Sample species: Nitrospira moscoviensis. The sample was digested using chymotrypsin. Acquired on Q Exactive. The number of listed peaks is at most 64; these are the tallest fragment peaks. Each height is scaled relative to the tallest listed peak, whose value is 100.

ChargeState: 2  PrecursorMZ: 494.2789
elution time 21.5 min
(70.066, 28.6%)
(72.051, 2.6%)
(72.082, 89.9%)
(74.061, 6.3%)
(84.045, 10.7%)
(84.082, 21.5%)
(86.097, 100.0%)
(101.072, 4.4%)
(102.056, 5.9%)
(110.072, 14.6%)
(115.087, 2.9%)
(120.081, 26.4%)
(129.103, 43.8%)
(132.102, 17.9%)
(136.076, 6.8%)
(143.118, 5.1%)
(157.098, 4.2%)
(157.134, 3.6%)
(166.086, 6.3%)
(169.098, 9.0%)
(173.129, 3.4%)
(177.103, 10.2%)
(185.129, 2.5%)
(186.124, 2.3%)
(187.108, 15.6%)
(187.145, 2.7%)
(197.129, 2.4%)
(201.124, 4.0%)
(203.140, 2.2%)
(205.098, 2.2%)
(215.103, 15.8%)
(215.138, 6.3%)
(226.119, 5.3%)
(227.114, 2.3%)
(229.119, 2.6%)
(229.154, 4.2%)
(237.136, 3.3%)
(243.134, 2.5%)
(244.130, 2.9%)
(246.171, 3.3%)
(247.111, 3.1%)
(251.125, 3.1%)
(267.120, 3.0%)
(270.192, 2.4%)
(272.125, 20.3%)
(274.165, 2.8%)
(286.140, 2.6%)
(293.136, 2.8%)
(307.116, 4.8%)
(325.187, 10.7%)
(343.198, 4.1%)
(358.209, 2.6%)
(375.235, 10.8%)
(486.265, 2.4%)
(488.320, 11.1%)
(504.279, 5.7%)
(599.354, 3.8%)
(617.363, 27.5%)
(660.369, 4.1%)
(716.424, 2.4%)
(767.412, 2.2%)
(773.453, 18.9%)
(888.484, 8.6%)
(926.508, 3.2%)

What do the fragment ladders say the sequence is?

For the precursor at m/z 494.2789 in charge state 2+, the neutral mass is 986.543 Da.

y ions in order from the C-terminus, measured from water plus a proton (19.018):
y1 132.102: +113.084 = L/I
y3 375.235: +243.133 = possibly D + K, or R + S
y4 488.320: +113.085 = L/I
y5 617.363: +129.043 = E
y ion 773.453: +156.090 = possibly R, or G + V
y ion 888.484: +115.031 = D
Taking the last y ion from MH+ leaves 99.07 = V

For the b series, read from the N-terminus and start from a proton (1.007):
b2 215.103: +214.096 = possibly D + V
b3 272.125: +57.022 = G

Joining the ladders at b 272.125 and y 617.363: 99.07 = V

From these steps alone: VDGVEL[243.133]L. Each L may be isoleucine.

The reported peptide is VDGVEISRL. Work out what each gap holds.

The gap of 243.133 is SR, calculated 243.133.
Whole peptide: calculated 986.540 Da, measured 986.543.

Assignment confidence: confident
Fragment assignments: y1 132.102 | y3 375.235 | y4 488.320 | y5 617.363 | y7 773.453 | y8 888.484 | b2 215.103 | b3 272.125 | y2-H2O 270.192 | y3-NH3 358.209 | y5-H2O 599.354 | a2 187.108 | a3 244.130 | int. GV-CO 129.103 | int. GV 157.098 | int. IS-CO 173.129 | int. IS 201.124 | int. EI-CO 215.138 | int. VE 229.119 | int. EI 243.134 | int. GVE 286.140 | int. EISR 486.265 | immonium V 72.082 | immonium E-H2O 84.045 | immonium L/I 86.097 | immonium E 102.056